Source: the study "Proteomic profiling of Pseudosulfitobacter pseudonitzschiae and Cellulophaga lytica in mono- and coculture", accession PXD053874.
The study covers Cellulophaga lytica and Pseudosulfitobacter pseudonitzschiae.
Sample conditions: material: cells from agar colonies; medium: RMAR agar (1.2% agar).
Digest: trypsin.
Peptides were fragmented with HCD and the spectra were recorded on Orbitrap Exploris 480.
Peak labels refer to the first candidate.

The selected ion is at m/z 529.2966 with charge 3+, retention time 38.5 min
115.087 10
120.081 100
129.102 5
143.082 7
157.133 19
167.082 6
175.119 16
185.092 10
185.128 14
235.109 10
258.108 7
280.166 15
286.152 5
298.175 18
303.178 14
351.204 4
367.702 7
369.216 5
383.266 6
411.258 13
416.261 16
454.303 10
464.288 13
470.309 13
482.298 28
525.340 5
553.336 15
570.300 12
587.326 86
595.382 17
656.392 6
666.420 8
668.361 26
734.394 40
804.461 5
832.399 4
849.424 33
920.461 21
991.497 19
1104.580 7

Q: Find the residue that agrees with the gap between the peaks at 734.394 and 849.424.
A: Gap: 115.030 | Match: aspartate (D) | Residue mass: 115.027

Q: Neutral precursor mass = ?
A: With 1.00728 as the proton mass, (m/z − 1.00728) × 3 = 1584.868 Da.

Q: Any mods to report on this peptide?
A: No.

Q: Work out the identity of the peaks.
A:
175.12 y1+ +R
303.18 y2+ +Q
416.26 y3+ +L
587.33 y5+ +GN
734.39 y6+ +F
367.70 y6++
849.42 y7+ +D
920.46 y8+ +A
991.50 y9+ +A
1104.58 y10+ +L
185.13 b2+ +IA
369.22 b4+ +PS
482.30 b5+ +L
595.38 b6+ +L
666.42 b7+ +A
286.15 y2-NH3+
570.30 y5-NH3+
832.40 y7-NH3+
351.20 b4-H2O+
464.29 b5-H2O+
157.13 a2+
454.30 a5+
115.09 internal AA-CO
143.08 internal AA
167.08 internal PS-H2O
185.09 internal PS
258.11 internal AAD
280.17 internal PSL-H2O
298.18 internal PSL
411.26 internal PSLL
553.34 internal PSLLAA
120.08 Imm-F

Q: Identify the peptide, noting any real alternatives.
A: IAPSLLAADFGNLQR
Confidence: very strong

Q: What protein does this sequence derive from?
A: Ribulose-phosphate 3-epimerase (rpe, F0RDU3, Cellulophaga lytica), residues 6 to 20.

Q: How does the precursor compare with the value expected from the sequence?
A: The m/z should be 529.2947 in theory, so the error is +3.5 ppm.

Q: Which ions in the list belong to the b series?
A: b2, b4, b5, b6 and b7.